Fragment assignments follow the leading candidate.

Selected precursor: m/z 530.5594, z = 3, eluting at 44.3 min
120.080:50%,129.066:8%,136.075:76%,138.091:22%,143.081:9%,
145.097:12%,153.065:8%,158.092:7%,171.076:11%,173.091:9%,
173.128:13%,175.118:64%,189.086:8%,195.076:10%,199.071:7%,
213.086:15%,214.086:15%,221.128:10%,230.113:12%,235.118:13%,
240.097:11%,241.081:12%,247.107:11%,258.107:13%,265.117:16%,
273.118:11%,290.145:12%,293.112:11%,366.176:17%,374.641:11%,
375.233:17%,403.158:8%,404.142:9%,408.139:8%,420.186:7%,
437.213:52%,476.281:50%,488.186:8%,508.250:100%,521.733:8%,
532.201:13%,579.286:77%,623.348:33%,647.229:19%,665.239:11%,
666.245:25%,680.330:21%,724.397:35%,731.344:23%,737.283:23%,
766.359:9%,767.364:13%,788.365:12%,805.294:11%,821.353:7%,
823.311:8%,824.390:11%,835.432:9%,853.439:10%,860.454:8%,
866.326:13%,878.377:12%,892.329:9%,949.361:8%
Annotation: 120.08 = F immonium; 136.08 = Y immonium; 143.08 = int(AA); 145.10 = int(TA-28); 158.09 = y1-17; 171.08 = int(ST-18); 173.09 = int(TA); 175.12 = y1; 189.09 = int(ST); 230.11 = a2; 240.10 = b2-18; 241.08 = b2-17; 258.11 = b2; 265.12 = int(EY-28); 273.12 = y2-17; 290.15 = y2; 293.11 = int(EY); 403.16 = b3-18; 404.14 = b3-17; 408.14 = int(YED); 420.19 = y3-17; 437.21 = y3; 508.25 = y4; 532.20 = b4-18; 579.29 = y5; 647.23 = b5-18; 665.24 = b5; 680.33 = y6; 767.36 = y7; 805.29 = b7-18; 823.31 = b7; 824.39 = y8; 892.33 = b8-18
Proposed sequence: QEYEDTGSTAAFDR
ID confidence: 0.99
Chemical formula: C66H96N18O28
Calculated monoisotopic mass: 1588.6641 Da
Protein match: TPM domain-containing protein (NVIE_017510, A0A060HHE5)
Position in protein: 171-184
Organism: Nitrososphaera viennensis
Measured neutral mass: 1588.656 Da
Residues whose order the peaks leave open: Q1-E2, Y3-D5

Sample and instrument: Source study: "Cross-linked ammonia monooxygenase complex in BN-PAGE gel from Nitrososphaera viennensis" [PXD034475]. Organism(s): Nitrososphaera viennensis EN76. Recorded for this sample: strain: EN76; material: membrane protein complex (ammonia monooxygenase band); treatment: DSSO cross-linking; medium: freshwater medium with ammonium chloride and pyruvate, continuous culture; extract: DDM membrane extract, BN-PAGE band 7. Digest: trypsin. Acquisition: HCD on Q Exactive HF.